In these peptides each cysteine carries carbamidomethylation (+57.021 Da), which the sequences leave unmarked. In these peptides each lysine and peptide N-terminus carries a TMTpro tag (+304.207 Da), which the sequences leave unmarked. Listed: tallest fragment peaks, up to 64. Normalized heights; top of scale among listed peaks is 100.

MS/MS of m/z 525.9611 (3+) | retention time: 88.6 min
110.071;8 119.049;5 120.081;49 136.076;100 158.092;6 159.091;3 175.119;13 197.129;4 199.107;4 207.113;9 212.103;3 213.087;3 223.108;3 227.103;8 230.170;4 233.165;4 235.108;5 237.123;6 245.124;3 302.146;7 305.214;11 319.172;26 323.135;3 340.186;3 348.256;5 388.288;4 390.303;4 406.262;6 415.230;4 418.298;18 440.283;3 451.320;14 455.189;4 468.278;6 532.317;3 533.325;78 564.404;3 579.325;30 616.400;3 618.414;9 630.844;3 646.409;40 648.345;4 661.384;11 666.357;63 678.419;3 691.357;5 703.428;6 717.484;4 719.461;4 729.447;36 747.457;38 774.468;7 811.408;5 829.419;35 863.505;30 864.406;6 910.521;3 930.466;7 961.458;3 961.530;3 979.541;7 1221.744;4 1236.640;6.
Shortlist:
* LDLTYSFLGSR (firm)
Mods: only the fixed ones | Formula: C66[13C]7H115N15[15N]2O21 | Calculated monoisotopic mass: 1574.8629 Da
Annotated peaks:
| m/z | ion |
|---|---|
| 136.076 | Y immonium |
| 533.325 | b2 |
| 666.357 | y6 |
| 120.081 | F immonium |
| 646.409 | b3 |
| 747.457 | b4 |
| 729.447 | b4-H2O |
| 829.419 | y7 |
| 579.325 | y5 |
| 319.172 | y3 |
| 418.298 | b1 |
| 175.119 | y1 |
| 305.214 | whole tag |
| 207.113 | internal-SF-CO |
| 618.414 | a3 |
| 979.541 | b6-H2O |
| 930.466 | y8 |
| 302.146 | y3-NH3 |
| 158.092 | y1-NH3 |
| 235.108 | internal-SF |
| 811.408 | y7-H2O |
| 415.230 | y4-NH3 |
| 390.303 | a1 |
| 648.345 | y6-H2O |
| 719.461 | a4 |
| 245.124 | y2-NH3 |
| 910.521 | b5 |

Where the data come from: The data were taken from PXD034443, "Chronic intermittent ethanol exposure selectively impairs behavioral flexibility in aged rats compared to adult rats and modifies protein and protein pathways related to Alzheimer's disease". The specimen is from Rattus norvegicus. Recorded for this sample: material: hippocampus; time: young adult (8 weeks old at start); tmt mix: ethanol gavage and water gavage rats; fraction: 17. Protease: trypsin. The instrument was Q Exactive HF.